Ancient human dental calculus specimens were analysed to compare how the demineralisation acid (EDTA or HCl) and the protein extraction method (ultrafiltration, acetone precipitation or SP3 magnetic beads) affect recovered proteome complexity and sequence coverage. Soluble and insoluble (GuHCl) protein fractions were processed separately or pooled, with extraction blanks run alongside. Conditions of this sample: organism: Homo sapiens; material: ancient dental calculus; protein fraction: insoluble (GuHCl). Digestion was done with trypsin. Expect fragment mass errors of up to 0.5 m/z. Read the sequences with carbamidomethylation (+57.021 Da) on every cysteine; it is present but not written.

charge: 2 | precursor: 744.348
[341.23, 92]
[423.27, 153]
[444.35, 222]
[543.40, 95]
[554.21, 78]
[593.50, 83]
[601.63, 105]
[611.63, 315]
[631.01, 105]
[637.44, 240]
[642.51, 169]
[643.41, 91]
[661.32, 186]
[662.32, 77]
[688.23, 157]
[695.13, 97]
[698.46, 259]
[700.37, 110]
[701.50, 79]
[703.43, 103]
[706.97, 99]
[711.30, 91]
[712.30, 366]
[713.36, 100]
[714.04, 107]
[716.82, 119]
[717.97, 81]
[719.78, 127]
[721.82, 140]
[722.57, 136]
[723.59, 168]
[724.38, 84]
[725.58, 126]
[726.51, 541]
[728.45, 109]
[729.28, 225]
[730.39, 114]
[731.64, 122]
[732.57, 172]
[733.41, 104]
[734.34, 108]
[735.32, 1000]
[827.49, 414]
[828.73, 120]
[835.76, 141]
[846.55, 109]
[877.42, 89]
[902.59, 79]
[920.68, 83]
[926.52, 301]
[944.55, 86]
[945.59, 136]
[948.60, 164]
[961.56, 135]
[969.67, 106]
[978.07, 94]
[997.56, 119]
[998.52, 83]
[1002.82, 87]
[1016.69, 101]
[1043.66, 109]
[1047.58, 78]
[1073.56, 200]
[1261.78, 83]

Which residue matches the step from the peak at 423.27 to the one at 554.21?
With a residue mass of 131.04, methionine (M) matches the gap of 130.94.

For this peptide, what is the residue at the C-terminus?
Arginine, symbol R.

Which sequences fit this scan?
LTSEMVESGMFTR (firm, 99%)

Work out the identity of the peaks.
423.27 (y3); 554.21 (y4); 611.63 (y5); 637.44 (y11^2+); 661.32 (b6); 662.32 (b6 iso1); 698.46 (y6); 735.32 (prec-18^2+); 827.49 (y7); 877.42 (b8); 926.52 (y8); 1047.58 (b10-18)

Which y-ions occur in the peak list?
y3, y4, y5, y6, y7, y8 and y11.

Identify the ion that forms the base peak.
The ion observed at m/z 735.32 is prec-18^2+. It represents the whole peptide after loss of water.